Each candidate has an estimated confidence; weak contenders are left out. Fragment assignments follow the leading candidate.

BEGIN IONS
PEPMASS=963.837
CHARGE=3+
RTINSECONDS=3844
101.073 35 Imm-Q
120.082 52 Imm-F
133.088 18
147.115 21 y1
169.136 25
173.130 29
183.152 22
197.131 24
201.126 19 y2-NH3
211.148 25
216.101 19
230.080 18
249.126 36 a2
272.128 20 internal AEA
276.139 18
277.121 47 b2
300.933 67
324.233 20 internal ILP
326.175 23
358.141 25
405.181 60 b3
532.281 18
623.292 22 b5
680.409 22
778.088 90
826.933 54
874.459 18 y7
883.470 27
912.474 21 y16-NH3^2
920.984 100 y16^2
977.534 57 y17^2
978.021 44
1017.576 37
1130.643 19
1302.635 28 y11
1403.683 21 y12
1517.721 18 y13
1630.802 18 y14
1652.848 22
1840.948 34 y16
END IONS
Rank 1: FEQFAEAILPILNTN(+0.98)GQQWYAHVAK
How sure: moderate
Precursor neutral mass: 2888.489 Da

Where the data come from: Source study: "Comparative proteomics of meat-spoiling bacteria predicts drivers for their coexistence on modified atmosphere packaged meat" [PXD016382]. The sample: material: bacterial cells; medium: meat simulation medium; time: exponential growth phase. Protease used: trypsin. Tandem mass spectra were obtained on Q Exactive HF-X by means of HCD fragmentation.